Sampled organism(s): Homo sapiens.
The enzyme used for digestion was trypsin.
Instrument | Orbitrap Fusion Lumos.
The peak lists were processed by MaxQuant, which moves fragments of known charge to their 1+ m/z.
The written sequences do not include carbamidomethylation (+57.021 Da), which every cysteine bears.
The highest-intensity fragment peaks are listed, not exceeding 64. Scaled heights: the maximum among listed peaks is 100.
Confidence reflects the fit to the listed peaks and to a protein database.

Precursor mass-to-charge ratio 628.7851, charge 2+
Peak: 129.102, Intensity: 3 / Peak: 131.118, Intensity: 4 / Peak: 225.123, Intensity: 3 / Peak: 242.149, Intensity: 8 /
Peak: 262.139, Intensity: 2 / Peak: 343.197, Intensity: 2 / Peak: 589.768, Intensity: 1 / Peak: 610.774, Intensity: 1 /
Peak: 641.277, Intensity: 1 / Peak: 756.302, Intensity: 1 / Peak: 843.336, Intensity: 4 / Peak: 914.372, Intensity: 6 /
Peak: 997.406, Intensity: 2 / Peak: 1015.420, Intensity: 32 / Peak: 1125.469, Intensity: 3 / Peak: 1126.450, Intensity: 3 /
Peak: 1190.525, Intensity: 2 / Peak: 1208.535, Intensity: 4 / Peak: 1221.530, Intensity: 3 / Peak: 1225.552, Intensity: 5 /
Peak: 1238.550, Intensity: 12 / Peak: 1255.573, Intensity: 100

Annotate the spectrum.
{"262.139": "y2", "641.277": "y5", "756.302": "y6", "843.336": "y7", "914.372": "y8", "1015.420": "y9", "242.149": "b2", "343.197": "b3", "997.406": "y9-H2O", "1125.469": "y10-H2O", "1126.450": "y10-NH3", "225.123": "b2-NH3"}

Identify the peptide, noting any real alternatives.
1. LQTASDESYKD (0.99)

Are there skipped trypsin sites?
Missed sites: 1, after K10.

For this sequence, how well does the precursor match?
m/z calculated: 628.7857. Resulting error: -0.9 ppm.

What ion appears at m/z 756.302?
Assignment for m/z 756.302: y6, i.e. the last 6 residues (DESYKD), charge 1+.